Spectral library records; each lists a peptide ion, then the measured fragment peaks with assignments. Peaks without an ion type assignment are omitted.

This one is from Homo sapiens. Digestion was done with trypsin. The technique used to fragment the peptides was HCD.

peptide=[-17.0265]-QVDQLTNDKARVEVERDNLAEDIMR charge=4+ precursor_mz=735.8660
x=175.119 y=18 [y1+]; x=183.113 y=40 [a2+]; x=211.108 y=16 [b2+]; x=244.092 y=33 [internal DQ]; x=326.135 y=35 [b3+];
x=343.161 y=28 [internal VDQ]; x=419.243 y=28 [y3+]; x=426.198 y=9 [a4+]; x=454.192 y=15 [b4+]; x=534.272 y=7 [y4+];
x=616.809 y=8 [y10++]; x=639.330 y=12 [y16+++]; x=663.317 y=8 [y5+]; x=676.352 y=7 [b12++]; x=682.024 y=33 [y17+++];
x=720.368 y=16 [y18+++]; x=731.368 y=8 [prec-H2O++++]; x=758.380 y=40 [y19+++]; x=786.387 y=23 [y13-H2O++]; x=792.064 y=100 [y20+++];
x=795.387 y=6 [y13++]; x=829.758 y=69 [y21+++]; x=845.919 y=6 [b15-H2O++]; x=872.452 y=12 [y22+++]; x=961.488 y=6 [y8+]
Probability correct: 0.99

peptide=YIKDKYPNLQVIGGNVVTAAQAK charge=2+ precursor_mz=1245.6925
x=129.102 y=86 [y1-H2O+]; x=136.075 y=20 [imm. Y]; x=212.103 y=12 [internal PN]; x=218.150 y=27 [y2+]; x=242.187 y=16 [internal IK];
x=244.128 y=37 [internal KD]; x=249.160 y=35 [a2+]; x=277.155 y=15 [b2+]; x=325.187 y=20 [internal PNL]; x=328.197 y=21 [y3-H2O+];
x=329.181 y=20 [y3-NH3+]; x=342.177 y=12 [internal IGGN]; x=346.209 y=32 [y3+]; x=372.224 y=49 [internal KDK]; x=405.249 y=12 [b3+];
x=407.192 y=15 [internal DKY]; x=417.246 y=50 [y4+]; x=453.245 y=27 [internal PNLQ]; x=488.280 y=38 [y5+]; x=520.276 y=53 [b4+];
x=535.288 y=68 [internal KDKY]; x=552.314 y=32 [internal PNLQV]; x=589.330 y=70 [y6+]; x=648.372 y=40 [b5+]; x=665.398 y=22 [internal PNLQVI];
x=688.399 y=32 [y7+]; x=783.442 y=23 [y16-NH3++]; x=793.422 y=71 [b6-H2O+]; x=811.433 y=95 [b6+]; x=1015.553 y=75 [y11+];
x=1022.533 y=14 [b8+]; x=1128.635 y=49 [y12+]; x=1135.617 y=12 [b9+]; x=1227.710 y=19 [y13+]; x=1236.681 y=11 [prec-H2O++];
x=1338.748 y=14 [y14-NH3+]; x=1475.826 y=19 [b12+]; x=1662.926 y=13 [y17-NH3+]; x=1679.942 y=100 [y17+]
Probability correct: 0.99

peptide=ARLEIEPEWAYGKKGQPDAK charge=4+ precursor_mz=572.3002
x=101.071 y=5 [imm. Q]; x=102.055 y=18 [imm. E]; x=129.102 y=100 [y1-H2O+]; x=130.086 y=16 [y1-NH3+]; x=136.075 y=29 [imm. Y];
x=147.112 y=21 [y1+]; x=159.091 y=22 [imm. W]; x=186.123 y=9 [internal GK]; x=199.107 y=11 [internal EP-CO]; x=200.139 y=5 [y2-H2O+];
x=201.123 y=61 [y2-NH3+]; x=213.086 y=5 [internal PD]; x=218.149 y=21 [y2+]; x=226.118 y=6 [internal QP]; x=227.101 y=14 [internal EP];
x=413.180 y=4 [internal PEW]; x=430.229 y=11 [y4+]; x=442.277 y=7 [a4+]; x=470.270 y=42 [b4+]; x=546.293 y=6 [y10++];
x=555.363 y=7 [a5+]; x=581.813 y=8 [y11++]; x=583.354 y=23 [b5+]; x=615.303 y=7 [y6+]; x=674.850 y=5 [y12++];
x=684.403 y=11 [a6+]; x=712.393 y=31 [b6+]; x=730.368 y=5 [y13-H2O++]; x=743.399 y=7 [y7+]; x=920.477 y=5 [b8-H2O+];
x=928.517 y=8 [y9+]; x=938.486 y=13 [b8+]
Probability correct: 0.99